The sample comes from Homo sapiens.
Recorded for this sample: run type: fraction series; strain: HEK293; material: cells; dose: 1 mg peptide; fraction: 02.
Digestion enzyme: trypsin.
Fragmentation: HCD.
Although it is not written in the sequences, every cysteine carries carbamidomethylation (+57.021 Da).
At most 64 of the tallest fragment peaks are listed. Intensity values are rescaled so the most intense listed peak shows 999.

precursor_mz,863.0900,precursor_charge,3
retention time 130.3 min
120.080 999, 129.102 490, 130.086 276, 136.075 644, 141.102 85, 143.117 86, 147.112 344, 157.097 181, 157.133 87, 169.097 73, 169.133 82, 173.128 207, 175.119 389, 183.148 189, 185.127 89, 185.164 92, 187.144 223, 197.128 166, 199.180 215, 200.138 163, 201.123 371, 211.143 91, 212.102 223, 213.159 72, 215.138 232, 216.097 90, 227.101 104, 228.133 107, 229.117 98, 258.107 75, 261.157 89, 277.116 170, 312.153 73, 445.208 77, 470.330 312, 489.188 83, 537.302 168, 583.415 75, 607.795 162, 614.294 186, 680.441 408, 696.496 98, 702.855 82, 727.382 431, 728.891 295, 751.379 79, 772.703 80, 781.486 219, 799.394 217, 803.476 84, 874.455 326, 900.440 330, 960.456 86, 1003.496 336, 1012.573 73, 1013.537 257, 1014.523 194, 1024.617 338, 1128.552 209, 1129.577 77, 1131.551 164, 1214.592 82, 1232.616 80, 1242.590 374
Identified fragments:
y1: 147.112
y3²⁺: 197.128
y5: 537.302
y7: 799.394
y8: 900.440
y9: 1013.537
y10: 1128.552
y11: 1242.590
b5: 614.294
b6: 727.382
b7: 874.455
b8: 1003.496
b9: 1131.551
b10: 1232.616
y1-H2O: 129.102
y1-NH3: 130.086
b10-H2O: 1214.592
b10-H2O²⁺: 607.795
immonium F: 120.080
Candidate peptides:
#1 RNNQTIFEQTINDLTFDGSFVK, 99%
Chemical formula: C114H175N31O38; Monoisotopic mass: 2586.2714 Da; Error: -9.0 ppm; Intensity explained: 44%; Backbone bonds with an ion: 14 of 21; Species: Homo sapiens